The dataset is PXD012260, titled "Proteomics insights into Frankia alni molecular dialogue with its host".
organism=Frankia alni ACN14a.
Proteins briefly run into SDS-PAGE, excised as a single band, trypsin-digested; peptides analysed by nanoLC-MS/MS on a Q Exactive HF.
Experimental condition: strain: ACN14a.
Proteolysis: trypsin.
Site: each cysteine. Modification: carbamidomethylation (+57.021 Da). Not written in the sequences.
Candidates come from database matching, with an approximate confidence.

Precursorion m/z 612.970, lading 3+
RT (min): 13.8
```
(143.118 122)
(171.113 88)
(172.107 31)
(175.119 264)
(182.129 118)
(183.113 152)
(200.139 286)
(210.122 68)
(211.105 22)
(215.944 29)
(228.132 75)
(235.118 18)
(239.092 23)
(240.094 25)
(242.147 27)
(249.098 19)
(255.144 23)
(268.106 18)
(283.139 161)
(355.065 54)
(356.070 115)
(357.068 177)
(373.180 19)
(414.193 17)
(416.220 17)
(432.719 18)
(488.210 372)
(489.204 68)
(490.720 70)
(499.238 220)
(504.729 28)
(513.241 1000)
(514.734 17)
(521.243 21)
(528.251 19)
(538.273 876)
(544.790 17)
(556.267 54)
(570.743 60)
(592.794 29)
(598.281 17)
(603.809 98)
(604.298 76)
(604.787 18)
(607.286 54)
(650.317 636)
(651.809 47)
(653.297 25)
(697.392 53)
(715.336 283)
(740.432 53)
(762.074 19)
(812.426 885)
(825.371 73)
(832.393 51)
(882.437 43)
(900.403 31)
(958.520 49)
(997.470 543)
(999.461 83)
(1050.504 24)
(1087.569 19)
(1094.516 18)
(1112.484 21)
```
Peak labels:
143.118 a2+
171.113 b2+
175.119 y1+
235.118 PH internal
242.147 b3+
373.180 DTR internal
488.210 RDDT internal
504.729 y8-NH3++
513.241 y8++
521.243 y4-NH3+
538.273 y4+
556.267 y14+++
607.286 precursor-NH3+++
650.317 b12++
653.297 y5+
697.392 b7+
812.426 b8+
Rank 1: AVAALRDDTRDDPHER
Confidence: fairly high, 90%
Mods: none
Calculated mass: 1835.8874 Da
Share of listed intensity explained: 56%
Source protein: Alpha-1,4-glucan:maltose-1-phosphate maltosyltransferase (glgE, Q0RDE5)
Neutral mass: 1835.888 Da